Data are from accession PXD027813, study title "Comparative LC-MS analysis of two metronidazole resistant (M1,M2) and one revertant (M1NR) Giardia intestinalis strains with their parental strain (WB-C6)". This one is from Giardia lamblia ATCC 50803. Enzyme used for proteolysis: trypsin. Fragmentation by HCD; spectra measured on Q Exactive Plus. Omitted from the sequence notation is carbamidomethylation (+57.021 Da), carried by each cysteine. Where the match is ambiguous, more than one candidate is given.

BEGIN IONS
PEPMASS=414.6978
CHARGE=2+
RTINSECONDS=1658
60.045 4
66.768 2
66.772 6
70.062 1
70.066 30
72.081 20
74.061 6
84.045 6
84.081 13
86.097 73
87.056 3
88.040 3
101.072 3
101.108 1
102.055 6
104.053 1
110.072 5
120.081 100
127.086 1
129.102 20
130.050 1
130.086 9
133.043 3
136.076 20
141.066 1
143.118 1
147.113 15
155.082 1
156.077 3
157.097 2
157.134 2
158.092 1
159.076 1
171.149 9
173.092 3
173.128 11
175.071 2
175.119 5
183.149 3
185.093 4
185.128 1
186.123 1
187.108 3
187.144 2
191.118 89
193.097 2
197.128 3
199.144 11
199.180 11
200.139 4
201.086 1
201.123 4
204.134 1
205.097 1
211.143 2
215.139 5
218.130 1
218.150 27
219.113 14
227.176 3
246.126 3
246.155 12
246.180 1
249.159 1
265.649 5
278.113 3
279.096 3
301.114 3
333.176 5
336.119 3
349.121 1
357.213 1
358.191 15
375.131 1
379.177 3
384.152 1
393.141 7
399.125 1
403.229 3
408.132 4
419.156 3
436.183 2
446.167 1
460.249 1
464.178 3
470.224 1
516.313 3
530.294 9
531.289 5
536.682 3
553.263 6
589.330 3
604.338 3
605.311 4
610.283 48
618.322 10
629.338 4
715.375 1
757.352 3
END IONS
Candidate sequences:
1. AFGGYDAK (near certain, 99%)
Modified residues: none
Elemental formula: C38H53N9O12
Theoretical neutral mass: 827.3814 Da
Precursor mass error: -0.4 ppm
Share of listed intensity explained: 51%
Cleavages seen: 6 of 7
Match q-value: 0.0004
Order not fixed by the main ion series: G4-Y5
Labelled peaks: 120.081 Imm-F | 191.118 a2 | 610.283 y6 | 218.150 y2 | 136.076 Imm-Y | 129.102 y1-H2O | 147.113 y1 | 219.113 b2 | 84.081 Imm-K-NH3 | 130.086 y1-NH3 | 393.141 int. GGYD | 553.263 y5 | 333.176 y3 | 200.139 y2-H2O | 201.123 y2-NH3 | 336.119 int. GYD | 279.096 int. YD | 379.177 y7²⁺ | 278.113 int. GGY | 757.352 y7 | 88.040 Imm-D | 101.108 Imm-K | 205.097 int. FG